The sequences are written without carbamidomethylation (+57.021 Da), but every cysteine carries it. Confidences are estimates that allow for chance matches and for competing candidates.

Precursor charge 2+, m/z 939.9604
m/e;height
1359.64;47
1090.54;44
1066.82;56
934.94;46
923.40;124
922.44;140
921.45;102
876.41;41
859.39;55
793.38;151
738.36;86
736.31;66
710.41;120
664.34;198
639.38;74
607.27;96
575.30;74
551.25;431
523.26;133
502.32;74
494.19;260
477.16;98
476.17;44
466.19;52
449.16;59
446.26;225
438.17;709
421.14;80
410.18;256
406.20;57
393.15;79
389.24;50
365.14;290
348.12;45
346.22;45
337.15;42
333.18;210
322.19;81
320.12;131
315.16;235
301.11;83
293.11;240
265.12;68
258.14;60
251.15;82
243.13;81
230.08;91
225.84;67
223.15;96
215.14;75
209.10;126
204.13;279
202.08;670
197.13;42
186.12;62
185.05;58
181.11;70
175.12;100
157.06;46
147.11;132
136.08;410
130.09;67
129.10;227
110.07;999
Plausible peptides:
  KDLYGPDNHLVEWHR (35%)
Observed mass: 1877.906 Da
Assigned peaks:
110.07  immonium H
136.08  immonium Y
175.12  y1
1090.54  y8
1359.64  y11

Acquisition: Sample: Homo sapiens. PBAF (expressed in Expi293F cells) mixed 1:1 with acetylated nucleosome plus ADP-BeF3, cross-linked with DSS, acetone precipitated, reduced, alkylated, trypsin digested, C18 desalted; EASY-nLC, Q Exactive DDA, pLink2 analysis. Experimental condition: strain: Expi293F; material: purified recombinant PBAF complex bound to acetylated nucleosome; treatment: DSS cross-linking with ADP-BeF3. Digest: trypsin. Measured on Q Exactive (HCD).